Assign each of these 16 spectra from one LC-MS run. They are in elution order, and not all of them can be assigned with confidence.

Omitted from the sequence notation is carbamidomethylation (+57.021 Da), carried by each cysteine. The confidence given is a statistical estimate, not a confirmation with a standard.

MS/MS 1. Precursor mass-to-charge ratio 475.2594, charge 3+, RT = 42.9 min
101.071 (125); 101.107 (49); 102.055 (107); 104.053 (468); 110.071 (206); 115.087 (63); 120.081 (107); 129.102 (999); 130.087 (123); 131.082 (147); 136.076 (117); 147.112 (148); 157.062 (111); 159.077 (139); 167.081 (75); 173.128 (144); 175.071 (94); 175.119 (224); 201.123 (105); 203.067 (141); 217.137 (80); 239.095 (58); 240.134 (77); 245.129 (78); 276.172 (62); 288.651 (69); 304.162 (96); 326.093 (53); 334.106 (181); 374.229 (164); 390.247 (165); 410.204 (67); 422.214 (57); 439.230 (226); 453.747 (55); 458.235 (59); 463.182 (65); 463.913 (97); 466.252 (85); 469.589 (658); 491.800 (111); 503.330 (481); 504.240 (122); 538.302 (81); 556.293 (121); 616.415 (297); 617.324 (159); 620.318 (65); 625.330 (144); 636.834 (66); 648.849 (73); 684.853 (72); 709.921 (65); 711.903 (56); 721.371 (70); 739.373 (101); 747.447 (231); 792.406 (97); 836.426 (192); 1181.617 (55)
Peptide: unassigned

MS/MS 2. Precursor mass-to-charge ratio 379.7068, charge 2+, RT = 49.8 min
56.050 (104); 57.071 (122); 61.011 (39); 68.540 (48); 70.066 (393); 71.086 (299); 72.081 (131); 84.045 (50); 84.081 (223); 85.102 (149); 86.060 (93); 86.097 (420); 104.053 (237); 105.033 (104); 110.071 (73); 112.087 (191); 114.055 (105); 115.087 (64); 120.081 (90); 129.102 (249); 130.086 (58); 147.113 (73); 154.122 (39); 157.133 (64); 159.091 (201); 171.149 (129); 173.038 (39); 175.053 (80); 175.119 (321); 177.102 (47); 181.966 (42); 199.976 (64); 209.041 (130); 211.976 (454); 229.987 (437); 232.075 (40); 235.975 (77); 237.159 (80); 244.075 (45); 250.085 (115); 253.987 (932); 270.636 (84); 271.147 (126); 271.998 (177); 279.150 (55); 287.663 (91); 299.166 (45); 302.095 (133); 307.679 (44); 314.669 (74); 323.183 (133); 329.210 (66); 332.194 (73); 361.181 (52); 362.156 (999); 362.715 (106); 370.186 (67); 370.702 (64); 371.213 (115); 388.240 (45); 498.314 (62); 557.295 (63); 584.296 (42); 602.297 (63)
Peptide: unknown

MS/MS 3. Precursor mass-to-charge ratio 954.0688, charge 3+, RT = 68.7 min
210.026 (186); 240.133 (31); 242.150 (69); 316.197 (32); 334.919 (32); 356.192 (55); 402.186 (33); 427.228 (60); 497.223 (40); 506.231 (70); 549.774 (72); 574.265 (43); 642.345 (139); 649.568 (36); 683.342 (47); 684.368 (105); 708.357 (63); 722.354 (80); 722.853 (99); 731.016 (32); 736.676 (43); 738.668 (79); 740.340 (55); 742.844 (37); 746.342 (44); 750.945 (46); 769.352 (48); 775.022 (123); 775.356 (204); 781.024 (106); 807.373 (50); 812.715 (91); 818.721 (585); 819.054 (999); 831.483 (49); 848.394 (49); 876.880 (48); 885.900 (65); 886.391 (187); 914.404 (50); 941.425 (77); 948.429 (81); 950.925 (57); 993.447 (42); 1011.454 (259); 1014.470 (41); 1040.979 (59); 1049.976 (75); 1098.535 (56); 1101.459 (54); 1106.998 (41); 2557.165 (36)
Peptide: unidentified

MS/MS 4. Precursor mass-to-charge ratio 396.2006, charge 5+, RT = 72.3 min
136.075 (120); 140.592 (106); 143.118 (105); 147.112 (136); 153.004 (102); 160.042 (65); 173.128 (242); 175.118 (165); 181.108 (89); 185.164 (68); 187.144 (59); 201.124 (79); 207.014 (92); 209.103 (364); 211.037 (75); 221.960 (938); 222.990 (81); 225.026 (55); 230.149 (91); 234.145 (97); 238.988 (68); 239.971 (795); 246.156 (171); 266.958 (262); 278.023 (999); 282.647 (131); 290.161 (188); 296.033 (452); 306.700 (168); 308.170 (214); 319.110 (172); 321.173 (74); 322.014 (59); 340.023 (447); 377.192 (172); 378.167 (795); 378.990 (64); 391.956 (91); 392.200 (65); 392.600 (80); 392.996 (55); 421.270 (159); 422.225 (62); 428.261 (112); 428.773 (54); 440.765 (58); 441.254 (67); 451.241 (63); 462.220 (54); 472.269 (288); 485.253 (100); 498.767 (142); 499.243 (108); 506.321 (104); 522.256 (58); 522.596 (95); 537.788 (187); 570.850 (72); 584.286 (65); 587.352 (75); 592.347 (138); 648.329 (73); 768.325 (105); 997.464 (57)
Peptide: unassigned

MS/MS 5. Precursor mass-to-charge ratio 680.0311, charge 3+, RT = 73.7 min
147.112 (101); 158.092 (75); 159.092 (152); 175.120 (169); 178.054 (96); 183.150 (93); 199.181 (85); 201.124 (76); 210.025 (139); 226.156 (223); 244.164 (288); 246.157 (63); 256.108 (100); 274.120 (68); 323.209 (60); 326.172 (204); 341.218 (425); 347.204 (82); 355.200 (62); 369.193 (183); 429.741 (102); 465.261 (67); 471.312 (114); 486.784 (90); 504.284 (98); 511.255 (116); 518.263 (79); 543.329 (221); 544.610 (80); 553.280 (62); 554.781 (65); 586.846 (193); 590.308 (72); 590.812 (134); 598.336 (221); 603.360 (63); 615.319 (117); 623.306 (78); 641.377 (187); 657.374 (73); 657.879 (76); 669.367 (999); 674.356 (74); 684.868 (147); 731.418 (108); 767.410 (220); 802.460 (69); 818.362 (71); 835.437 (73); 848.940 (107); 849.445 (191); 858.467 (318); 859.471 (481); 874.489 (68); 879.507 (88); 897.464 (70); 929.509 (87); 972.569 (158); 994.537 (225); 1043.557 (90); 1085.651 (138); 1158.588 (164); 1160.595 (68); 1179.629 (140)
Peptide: unknown

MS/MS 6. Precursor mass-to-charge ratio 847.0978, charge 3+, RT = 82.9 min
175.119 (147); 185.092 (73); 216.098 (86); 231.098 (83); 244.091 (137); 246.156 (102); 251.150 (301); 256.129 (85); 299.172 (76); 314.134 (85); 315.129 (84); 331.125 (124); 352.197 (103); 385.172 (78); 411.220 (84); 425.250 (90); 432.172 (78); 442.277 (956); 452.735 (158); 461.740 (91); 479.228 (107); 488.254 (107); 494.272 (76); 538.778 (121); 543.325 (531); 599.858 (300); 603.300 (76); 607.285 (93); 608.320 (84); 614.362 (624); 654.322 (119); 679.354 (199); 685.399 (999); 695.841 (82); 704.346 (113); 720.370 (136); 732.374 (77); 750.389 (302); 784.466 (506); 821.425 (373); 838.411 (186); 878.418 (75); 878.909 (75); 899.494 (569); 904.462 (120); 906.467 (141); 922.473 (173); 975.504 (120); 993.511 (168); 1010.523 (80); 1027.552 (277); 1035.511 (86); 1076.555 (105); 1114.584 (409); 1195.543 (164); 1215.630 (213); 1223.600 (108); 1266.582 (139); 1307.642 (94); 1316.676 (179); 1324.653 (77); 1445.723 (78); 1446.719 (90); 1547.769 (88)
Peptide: not identified

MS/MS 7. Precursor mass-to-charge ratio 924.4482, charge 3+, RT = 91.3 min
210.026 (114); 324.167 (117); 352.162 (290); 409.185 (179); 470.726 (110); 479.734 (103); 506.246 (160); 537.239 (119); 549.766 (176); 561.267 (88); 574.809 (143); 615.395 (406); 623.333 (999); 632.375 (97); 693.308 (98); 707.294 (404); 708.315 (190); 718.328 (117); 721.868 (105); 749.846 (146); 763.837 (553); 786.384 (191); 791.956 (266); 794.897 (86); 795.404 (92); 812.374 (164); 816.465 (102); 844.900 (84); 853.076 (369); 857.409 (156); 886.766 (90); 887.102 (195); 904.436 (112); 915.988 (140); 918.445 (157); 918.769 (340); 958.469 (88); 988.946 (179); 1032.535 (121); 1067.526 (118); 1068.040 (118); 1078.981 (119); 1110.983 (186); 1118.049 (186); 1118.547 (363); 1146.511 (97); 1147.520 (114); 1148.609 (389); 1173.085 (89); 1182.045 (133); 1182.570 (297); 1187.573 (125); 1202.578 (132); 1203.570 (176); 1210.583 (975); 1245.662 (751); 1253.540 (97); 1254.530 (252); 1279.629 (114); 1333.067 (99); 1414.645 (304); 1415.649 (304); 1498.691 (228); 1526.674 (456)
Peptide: [+42.0106]-ATHGQTCARPMCIPPSYADLGKAAR (fairly confident)
Fragment annotation: {"324.167": "a3", "352.162": "b3", "409.185": "b4", "537.239": "b5", "574.809": "y11(2+)", "615.395": "y6", "623.333": "y12(2+)", "707.294": "b12(2+)", "763.837": "b13(2+)", "812.374": "b14(2+)", "853.076": "y23(3+)", "886.766": "y24(3+)", "887.102": "y24(3+)+i", "918.445": "precursor-H2O(3+)", "918.769": "precursor-NH3(3+)", "1067.526": "y19(2+)", "1078.981": "b19(2+)", "1118.049": "y20(2+)", "1118.547": "y20(2+)+i", "1148.609": "y11", "1173.085": "y21-H2O(2+)", "1210.583": "y22(2+)", "1245.662": "y12", "1253.540": "b11", "1526.674": "b13"}

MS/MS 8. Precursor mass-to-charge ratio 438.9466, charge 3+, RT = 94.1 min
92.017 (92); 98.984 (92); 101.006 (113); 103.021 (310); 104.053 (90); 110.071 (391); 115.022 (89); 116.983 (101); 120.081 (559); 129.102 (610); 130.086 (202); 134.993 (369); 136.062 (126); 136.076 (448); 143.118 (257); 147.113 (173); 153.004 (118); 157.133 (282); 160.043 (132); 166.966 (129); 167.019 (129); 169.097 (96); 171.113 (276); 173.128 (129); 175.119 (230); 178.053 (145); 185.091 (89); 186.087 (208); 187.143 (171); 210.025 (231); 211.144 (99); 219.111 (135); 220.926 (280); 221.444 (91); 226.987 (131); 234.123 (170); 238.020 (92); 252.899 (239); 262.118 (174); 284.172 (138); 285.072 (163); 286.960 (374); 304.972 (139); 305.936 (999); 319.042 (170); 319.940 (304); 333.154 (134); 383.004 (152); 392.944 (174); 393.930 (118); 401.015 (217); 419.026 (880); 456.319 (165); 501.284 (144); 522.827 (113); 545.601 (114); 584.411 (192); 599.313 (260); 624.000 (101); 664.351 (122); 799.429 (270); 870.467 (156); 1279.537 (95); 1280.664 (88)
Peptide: unknown

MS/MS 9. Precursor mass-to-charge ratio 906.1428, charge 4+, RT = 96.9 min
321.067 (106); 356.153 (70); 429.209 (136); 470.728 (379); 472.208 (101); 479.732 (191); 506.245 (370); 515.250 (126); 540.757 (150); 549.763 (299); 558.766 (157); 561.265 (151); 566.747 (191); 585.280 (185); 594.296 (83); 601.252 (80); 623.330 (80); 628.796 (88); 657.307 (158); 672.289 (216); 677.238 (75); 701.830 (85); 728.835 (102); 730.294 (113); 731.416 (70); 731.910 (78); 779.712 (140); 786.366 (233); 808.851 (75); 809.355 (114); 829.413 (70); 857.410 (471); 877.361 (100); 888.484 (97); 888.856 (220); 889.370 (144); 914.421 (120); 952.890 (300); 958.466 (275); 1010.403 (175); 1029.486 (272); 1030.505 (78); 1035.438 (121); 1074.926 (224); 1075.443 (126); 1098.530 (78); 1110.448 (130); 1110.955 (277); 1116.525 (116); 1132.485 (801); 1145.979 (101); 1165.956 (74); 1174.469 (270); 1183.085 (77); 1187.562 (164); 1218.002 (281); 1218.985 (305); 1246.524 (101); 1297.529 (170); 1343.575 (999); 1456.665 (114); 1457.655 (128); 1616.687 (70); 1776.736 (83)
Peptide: no confident match

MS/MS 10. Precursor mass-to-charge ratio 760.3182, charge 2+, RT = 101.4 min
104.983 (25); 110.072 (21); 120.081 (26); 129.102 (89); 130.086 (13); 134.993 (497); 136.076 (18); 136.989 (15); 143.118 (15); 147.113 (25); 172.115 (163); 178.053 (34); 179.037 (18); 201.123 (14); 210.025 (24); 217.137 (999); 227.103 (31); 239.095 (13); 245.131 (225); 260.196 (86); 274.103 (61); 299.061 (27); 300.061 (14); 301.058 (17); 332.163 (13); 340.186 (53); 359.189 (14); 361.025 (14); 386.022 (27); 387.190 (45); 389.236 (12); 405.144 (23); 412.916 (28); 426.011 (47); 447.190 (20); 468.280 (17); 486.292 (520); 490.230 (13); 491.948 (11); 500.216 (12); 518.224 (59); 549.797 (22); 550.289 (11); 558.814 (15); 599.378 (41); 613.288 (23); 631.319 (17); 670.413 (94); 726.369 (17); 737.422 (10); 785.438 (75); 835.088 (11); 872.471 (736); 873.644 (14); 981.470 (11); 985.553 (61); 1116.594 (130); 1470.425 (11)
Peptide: not identified

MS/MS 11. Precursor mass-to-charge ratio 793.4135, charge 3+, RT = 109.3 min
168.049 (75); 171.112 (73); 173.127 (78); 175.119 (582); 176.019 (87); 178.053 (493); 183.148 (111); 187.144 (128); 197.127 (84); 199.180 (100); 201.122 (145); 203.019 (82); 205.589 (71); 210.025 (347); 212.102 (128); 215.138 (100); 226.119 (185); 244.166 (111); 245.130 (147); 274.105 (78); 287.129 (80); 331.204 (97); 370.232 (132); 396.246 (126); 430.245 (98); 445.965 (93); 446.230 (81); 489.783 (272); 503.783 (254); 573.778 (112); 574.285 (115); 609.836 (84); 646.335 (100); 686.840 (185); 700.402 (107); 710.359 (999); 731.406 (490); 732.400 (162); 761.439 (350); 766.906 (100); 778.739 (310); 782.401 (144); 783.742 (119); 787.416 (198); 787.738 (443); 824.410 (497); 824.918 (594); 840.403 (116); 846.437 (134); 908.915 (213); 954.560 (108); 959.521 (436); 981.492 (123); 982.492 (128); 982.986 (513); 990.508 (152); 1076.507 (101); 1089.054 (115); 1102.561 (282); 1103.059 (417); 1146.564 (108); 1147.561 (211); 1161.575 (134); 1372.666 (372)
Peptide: unknown

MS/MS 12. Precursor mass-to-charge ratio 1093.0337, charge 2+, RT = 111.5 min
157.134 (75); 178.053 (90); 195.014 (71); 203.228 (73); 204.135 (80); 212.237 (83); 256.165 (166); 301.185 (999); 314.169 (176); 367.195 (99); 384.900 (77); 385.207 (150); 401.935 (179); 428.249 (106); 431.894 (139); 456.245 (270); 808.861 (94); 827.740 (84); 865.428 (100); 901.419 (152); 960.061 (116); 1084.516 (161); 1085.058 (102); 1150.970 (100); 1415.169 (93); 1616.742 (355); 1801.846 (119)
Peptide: no peptide assigned

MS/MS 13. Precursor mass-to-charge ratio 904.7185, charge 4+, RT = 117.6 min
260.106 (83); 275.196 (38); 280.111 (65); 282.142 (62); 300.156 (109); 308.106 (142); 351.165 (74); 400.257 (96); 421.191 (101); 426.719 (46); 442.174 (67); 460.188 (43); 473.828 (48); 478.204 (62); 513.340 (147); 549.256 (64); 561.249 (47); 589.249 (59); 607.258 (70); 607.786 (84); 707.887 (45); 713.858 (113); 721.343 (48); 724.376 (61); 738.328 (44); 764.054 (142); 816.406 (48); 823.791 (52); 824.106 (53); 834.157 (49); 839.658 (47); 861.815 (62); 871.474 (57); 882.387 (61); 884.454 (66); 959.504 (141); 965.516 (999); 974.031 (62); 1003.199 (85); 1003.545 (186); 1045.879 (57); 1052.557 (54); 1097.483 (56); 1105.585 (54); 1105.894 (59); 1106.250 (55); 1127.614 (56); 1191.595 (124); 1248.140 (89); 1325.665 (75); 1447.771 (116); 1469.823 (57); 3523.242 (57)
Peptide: unidentified

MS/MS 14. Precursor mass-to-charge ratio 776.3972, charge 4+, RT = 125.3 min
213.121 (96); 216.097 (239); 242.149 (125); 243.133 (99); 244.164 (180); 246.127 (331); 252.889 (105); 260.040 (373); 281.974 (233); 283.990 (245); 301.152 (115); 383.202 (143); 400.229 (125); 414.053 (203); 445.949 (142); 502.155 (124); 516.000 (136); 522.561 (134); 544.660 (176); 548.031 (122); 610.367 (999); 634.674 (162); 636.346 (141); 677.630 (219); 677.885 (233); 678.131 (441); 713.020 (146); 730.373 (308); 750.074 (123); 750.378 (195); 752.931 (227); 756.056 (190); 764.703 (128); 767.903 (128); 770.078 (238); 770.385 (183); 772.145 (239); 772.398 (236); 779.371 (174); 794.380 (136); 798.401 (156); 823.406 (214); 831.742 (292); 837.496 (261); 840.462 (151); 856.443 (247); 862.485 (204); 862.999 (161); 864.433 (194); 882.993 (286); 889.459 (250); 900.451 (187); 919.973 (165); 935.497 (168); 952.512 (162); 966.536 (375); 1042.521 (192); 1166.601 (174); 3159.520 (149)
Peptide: GKDHVVSDFSEHGSLKYLHENLPIPQR (fairly confident)
Fragment annotation: {"301.152": "b3", "383.202": "y3-NH3", "400.229": "y3", "610.367": "y5", "636.346": "b6", "713.020": "b19(3+)", "772.145": "precursor-NH3(4+)", "772.398": "precursor-NH3(4+)+i", "831.742": "b22(3+)", "837.496": "y7", "882.993": "y15(2+)", "966.536": "y8"}

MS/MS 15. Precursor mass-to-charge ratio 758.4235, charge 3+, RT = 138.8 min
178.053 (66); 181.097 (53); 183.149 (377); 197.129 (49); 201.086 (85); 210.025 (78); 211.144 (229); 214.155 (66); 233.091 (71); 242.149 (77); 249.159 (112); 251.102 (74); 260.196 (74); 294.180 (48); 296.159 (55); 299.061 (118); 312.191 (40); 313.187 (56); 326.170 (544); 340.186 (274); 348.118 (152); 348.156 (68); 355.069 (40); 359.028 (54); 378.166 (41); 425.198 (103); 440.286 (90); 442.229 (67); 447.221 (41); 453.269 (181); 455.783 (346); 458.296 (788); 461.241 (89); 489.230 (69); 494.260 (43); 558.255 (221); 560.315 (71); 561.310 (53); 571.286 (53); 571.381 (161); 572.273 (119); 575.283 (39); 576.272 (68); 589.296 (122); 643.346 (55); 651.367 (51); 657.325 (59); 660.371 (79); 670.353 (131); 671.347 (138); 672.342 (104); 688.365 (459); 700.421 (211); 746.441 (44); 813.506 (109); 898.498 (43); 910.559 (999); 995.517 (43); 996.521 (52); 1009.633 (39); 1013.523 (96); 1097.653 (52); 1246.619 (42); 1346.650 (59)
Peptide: no confident match

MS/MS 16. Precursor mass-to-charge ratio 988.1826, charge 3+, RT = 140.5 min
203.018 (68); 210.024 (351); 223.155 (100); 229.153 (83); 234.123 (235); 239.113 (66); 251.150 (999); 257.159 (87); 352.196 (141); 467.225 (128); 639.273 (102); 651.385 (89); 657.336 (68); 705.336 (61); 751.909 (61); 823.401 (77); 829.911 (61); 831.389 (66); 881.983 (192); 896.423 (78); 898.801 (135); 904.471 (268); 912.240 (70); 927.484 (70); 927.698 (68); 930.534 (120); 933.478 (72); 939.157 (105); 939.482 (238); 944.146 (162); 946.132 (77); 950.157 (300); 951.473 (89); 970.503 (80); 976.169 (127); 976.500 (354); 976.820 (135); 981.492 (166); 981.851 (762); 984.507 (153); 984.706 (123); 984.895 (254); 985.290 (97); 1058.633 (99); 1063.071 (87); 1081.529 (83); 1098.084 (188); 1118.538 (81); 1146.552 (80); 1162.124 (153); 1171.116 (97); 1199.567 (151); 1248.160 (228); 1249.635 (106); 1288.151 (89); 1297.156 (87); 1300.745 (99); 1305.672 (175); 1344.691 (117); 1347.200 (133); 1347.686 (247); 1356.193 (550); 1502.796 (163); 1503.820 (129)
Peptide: unassigned

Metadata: The study's record names Homo sapiens and Mus musculus. The proteins were cleaved with trypsin. MS/MS acquired on Q Exactive.